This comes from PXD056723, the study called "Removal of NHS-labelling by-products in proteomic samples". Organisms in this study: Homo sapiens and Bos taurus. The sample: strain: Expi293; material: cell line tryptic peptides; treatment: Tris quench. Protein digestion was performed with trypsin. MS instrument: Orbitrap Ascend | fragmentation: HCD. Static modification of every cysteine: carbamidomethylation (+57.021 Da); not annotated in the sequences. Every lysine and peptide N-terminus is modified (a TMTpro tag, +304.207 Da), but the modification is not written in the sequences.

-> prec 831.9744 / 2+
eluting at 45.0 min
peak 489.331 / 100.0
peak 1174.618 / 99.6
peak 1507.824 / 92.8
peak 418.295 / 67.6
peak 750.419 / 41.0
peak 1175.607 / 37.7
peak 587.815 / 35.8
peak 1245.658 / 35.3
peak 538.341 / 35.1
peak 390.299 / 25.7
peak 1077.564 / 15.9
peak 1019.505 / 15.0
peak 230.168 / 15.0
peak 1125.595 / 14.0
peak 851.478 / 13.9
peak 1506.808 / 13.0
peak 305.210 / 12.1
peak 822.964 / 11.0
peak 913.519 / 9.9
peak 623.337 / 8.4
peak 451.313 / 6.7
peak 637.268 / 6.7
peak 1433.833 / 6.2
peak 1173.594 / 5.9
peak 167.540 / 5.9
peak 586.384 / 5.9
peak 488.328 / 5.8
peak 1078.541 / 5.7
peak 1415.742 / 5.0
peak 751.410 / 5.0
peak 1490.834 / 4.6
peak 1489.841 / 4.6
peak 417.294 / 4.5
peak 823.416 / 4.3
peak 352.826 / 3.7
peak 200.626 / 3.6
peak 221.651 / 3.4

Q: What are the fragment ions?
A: 489.331: b2 | 1174.618: y8 | 418.295: b1 | 750.419: y4 | 587.815: y8^2 | 1245.658: y9 | 538.341: y2 | 390.299: a1 | 1077.564: y7 | 1125.595: b8 | 851.478: y5 | 305.210: whole tag | 822.964: p-H2O^2 | 913.519: b6 | 623.337: y9^2 | 451.313: y1 | 586.384: b3

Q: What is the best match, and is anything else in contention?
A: IAPPETPDSK [near certain]

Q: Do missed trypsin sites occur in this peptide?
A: It has none.

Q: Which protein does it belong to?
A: Insulin-like growth factor 2 mRNA-binding protein 1 (IGF2BP1, Q9NZI8, Homo sapiens), residues 441 to 450 (other genes whose proteins hold it: 1).